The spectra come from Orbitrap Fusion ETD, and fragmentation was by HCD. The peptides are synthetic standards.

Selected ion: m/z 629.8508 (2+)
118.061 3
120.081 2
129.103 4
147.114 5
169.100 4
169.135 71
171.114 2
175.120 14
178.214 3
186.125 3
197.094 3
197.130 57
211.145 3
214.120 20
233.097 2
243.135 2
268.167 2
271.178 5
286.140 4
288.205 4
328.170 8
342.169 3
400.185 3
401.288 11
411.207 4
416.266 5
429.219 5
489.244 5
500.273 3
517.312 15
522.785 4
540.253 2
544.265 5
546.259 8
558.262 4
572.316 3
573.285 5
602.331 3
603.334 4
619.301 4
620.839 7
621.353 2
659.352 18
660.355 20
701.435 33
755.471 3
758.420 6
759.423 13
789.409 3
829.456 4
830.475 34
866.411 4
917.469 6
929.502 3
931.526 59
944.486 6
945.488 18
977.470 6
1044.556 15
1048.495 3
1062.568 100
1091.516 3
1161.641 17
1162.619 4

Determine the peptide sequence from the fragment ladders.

With m/z 629.8508 and charge 2+, the precursor has a neutral mass of 1257.687 Da.

We read the y series from the C-terminus, starting from water plus a proton (19.018):
y1 175.120: +156.102 = R
y2 288.205: +113.085 = L/I
y3 416.266: +128.061 = Q
y4 517.312: +101.046 = T
y6 701.435: +184.123 = a gap that could be A + L/I
y7 830.475: +129.040 = E
y8 931.526: +101.051 = T
y9 1062.568: +131.042 = M
y10 1161.641: +99.073 = V
How far from the last y ion to MH+? 97.05 = P

Starting from a proton (1.007), the b series reads from the N-terminus:
b2 197.130: +196.123 = a gap that could be P + V
b3 328.170: +131.040 = M
b4 429.219: +101.049 = T
b5 558.262: +129.043 = E

Putting the steps together: PVMTE[gap 184.123]TQLR. This is not a full sequence. Each L may be isoleucine.

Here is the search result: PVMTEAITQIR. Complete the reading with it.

184.123 Da is AI, whose residues add up to 184.121.
Whole peptide: calculated 1257.675 Da, measured 1257.687.

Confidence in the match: 99%
Fragment ions: 169.135 a(2), 175.120 y(1), 197.130 b(2), 233.097 internal MT, 271.178 y(2)-17, 288.205 y(2), 328.170 b(3), 411.207 b(4)-18, 416.266 y(3), 429.219 b(4), 517.312 y(4), 522.785 y(9)-18(2+), 540.253 b(5)-18, 558.262 b(5), 572.316 y(10)-18(2+), 620.839 p-18(2+), 701.435 y(6), 830.475 y(7), 931.526 y(8), 1044.556 y(9)-18, 1062.568 y(9), 1161.641 y(10)